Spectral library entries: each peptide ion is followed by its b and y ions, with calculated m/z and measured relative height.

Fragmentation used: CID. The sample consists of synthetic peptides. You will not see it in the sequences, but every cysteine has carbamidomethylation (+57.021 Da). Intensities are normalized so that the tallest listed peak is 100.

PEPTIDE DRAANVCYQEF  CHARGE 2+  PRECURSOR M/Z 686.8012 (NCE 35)
    272.135;2% <b2>
    295.129;5% <y2>
    314.164;1% <b6 2+>
    343.172;1% <b3>
    394.179;1% <b7 2+>
    414.210;6% <b4>
    423.187;7% <y3>
    475.711;1% <b8 2+>
    528.253;11% <b5>
    539.740;10% <b9 2+>
    586.251;13% <y4>
    604.262;100% <b10 2+>
    627.321;49% <b6>
    629.288;2% <y10 2+>
    746.281;31% <y5>
    787.352;28% <b7>
    845.350;7% <y6>
    950.415;27% <b8>
    959.393;5% <y7>
    1030.430;1% <y8>
    1078.474;37% <b9>
    1101.467;4% <y9>
    1207.516;4% <b10>
    1257.568;1% <y10>

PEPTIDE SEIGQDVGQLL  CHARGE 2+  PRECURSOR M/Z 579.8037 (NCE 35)
    217.082;5% <b2>
    245.186;19% <y2>
    330.166;9% <b3>
    373.245;4% <y3>
    387.187;3% <b4>
    430.266;49% <y4>
    515.246;100% <b5>
    529.334;12% <y5>
    630.273;13% <b6>
    644.361;99% <y6>
    729.341;70% <b7>
    772.420;3% <y7>
    786.363;2% <b8>
    829.441;17% <y8>
    914.421;33% <b9>
    942.525;3% <y9>
    1027.505;15% <b10>

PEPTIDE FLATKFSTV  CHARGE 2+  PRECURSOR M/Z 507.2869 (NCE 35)
    219.134;2% <y2>
    261.160;44% <b2>
    281.173;1% <b5 2+>
    291.168;1% <y5 2+>
    306.166;1% <y3>
    332.197;9% <b3>
    341.692;1% <y6 2+>
    377.211;1% <y7 2+>
    398.224;1% <b7 2+>
    433.245;5% <b4>
    433.753;5% <y8 2+>
    448.747;2% <b8 2+>
    453.234;3% <y4>
    561.340;3% <b5>
    581.329;7% <y5>
    682.377;20% <y6>
    708.408;2% <b6>
    753.414;100% <y7>
    795.440;3% <b7>
    866.498;2% <y8>
    896.488;5% <b8>

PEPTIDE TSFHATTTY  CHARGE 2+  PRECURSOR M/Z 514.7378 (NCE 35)
    182.081;54% <y1>
    189.087;3% <b2>
    237.111;2% <b4 2+>
    272.629;1% <b5 2+>
    283.129;34% <y2>
    323.153;1% <b6 2+>
    336.155;1% <b3>
    347.164;1% <y6 2+>
    373.677;1% <b7 2+>
    384.177;18% <y3>
    420.698;1% <y7 2+>
    424.201;15% <b8 2+>
    464.214;1% <y8 2+>
    473.214;8% <b4>
    485.224;4% <y4>
    544.251;7% <b5>
    556.261;4% <y5>
    645.299;32% <b6>
    693.320;2% <y6>
    746.347;34% <b7>
    840.389;14% <y7>
    847.394;100% <b8>
    927.421;1% <y8>

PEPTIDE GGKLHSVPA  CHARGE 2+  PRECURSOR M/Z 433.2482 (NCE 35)
    187.108;78% <y2>
    243.145;1% <b3>
    247.148;1% <b5 2+>
    286.176;2% <y3>
    290.664;1% <b6 2+>
    312.179;1% <y6 2+>
    340.198;2% <b7 2+>
    356.229;3% <b4>
    373.208;1% <y4>
    376.227;2% <y7 2+>
    388.724;10% <b8 2+>
    404.737;1% <y8 2+>
    493.288;7% <b5>
    510.267;2% <y5>
    580.320;3% <b6>
    623.351;1% <y6>
    679.389;100% <b7>
    751.446;1% <y7>
    776.441;1% <b8>

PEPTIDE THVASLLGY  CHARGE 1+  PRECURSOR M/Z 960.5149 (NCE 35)
    338.182;5% <b3>
    352.187;1% <y3>
    409.219;6% <b4>
    465.271;1% <y4>
    496.251;5% <b5>
    552.303;1% <y5>
    609.336;30% <b6>
    623.340;5% <y6>
    722.408;100% <y7>
    722.420;100% <b7>
    779.441;100% <b8>
    859.467;1% <y8>

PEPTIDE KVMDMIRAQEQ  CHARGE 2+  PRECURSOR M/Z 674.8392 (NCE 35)
    228.171;1% <b2>
    276.119;4% <y2>
    303.143;1% <b5 2+>
    316.162;1% <y5 2+>
    359.211;1% <b3>
    404.178;1% <y3>
    438.224;1% <y7 2+>
    473.254;1% <b8 2+>
    474.238;1% <b4>
    475.215;1% <y4>
    537.283;1% <b9 2+>
    561.258;3% <y9 2+>
    601.805;17% <b10 2+>
    605.279;1% <b5>
    631.316;1% <y5>
    718.363;1% <b6>
    744.400;1% <y6>
    874.464;1% <b7>
    875.440;1% <y7>
    945.501;4% <b8>
    990.467;1% <y8>
    1073.559;5% <b9>
    1121.508;1% <y9>
    1202.602;100% <b10>
    1220.576;2% <y10>

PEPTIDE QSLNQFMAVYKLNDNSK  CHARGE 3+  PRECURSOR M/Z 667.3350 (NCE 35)
    216.098;1% <b2>
    232.111;1% <y4 2+>
    234.145;1% <y2>
    289.132;1% <y5 2+>
    329.182;1% <b3>
    345.674;1% <y6 2+>
    348.188;25% <y3>
    409.722;9% <y7 2+>
    443.225;6% <b4>
    463.215;2% <y4>
    491.254;24% <y8 2+>
    540.788;12% <y9 2+>
    571.283;1% <b5>
    576.306;24% <y10 2+>
    577.258;12% <y5>
    641.827;26% <y11 2+>
    655.832;100% <b11 2+>
    690.342;15% <y6>
    712.374;1% <b12 2+>
    715.361;76% <y12 2+>
    779.390;36% <y13 2+>
    818.437;47% <y7>
    826.909;8% <b14 2+>
    836.412;27% <y14 2+>
    849.392;1% <b7>
    892.954;13% <y15 2+>
    927.446;4% <b16 2+>
    981.500;4% <y8>
    1019.498;1% <b9>
    1080.568;1% <y9>
    1151.605;1% <y10>
    1182.561;1% <b10>
    1310.656;1% <b11>
    1429.714;1% <y12>

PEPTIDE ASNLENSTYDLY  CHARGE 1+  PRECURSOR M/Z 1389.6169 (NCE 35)
    386.203;1% <b4>
    410.192;1% <y3>
    515.246;3% <b5>
    573.255;1% <y4>
    629.289;6% <b6>
    674.303;3% <y5>
    716.321;9% <b7>
    761.335;3% <y6>
    817.369;7% <b8>
    875.378;9% <y7>
    980.432;20% <b9>
    1004.421;5% <y8>
    1095.459;41% <b10>
    1117.505;4% <y9>
    1208.543;100% <b11>
    1231.548;4% <y10>
    1318.580;1% <y11>

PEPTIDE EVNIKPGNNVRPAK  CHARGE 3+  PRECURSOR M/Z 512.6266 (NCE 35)
    147.113;1% <y1>
    218.150;1% <y2>
    229.118;4% <b2>
    236.156;1% <y4 2+>
    285.690;1% <y5 2+>
    315.203;3% <y3>
    343.161;6% <b3>
    369.711;1% <b7 2+>
    399.733;1% <y7 2+>
    428.243;3% <y8 2+>
    456.245;2% <b4>
    471.304;11% <y4>
    476.770;75% <y9 2+>
    540.817;53% <y10 2+>
    570.372;4% <y5>
    584.340;1% <b5>
    597.359;13% <y11 2+>
    611.339;2% <b11 2+>
    654.381;100% <y12 2+>
    659.865;1% <b12 2+>
    681.393;1% <b6>
    684.415;2% <y6>
    695.383;24% <b13 2+>
    738.414;1% <b7>
    798.458;1% <y7>
    852.457;1% <b8>
    855.480;1% <y8>
    952.532;4% <y9>
    966.500;1% <b9>
    1065.569;1% <b10>
    1080.627;1% <y10>